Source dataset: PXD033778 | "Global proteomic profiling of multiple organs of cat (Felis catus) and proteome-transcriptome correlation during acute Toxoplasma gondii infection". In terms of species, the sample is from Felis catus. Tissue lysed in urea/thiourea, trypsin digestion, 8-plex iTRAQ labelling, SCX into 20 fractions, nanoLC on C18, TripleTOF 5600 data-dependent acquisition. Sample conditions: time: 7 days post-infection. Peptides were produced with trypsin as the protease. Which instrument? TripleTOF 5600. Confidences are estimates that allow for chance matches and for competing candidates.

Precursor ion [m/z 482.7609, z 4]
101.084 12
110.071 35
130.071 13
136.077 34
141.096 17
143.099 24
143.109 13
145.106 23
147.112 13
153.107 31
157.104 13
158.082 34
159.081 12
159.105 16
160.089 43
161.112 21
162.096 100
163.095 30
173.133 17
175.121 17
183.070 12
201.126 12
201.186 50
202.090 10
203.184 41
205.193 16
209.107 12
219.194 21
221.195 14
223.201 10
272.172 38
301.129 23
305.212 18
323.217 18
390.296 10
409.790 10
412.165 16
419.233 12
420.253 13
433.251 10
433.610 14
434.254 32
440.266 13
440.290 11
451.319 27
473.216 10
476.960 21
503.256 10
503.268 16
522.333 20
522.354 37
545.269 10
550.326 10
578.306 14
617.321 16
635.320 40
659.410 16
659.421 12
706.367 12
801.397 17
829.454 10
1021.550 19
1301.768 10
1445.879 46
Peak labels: 451.319 y1 +K(+304.21), 522.354 y2 +A, 659.410 y3 +H, 434.254 b1 +(+304.21)-E, 578.306 b3 +SG, 635.320 b4 +G, 706.367 b5 +A, 503.268 b2-H2O, 617.321 b4-H2O, 110.071 H immonium, 136.077 Y immonium, 305.212 cleaved tag
Assignment: (+304.21)-ESGGASLAEYHAK(+304.21) 99%
Molecular formula: C70[13C]14H134N22[15N]2O27
Theoretical neutral mass: 1927.0261 Da
Error: -6.0 ppm
Explained intensity: 22%
Backbone bonds with an ion: 7 of 12
Protein's organism: Felis catus
Measured neutral mass: 1927.014 Da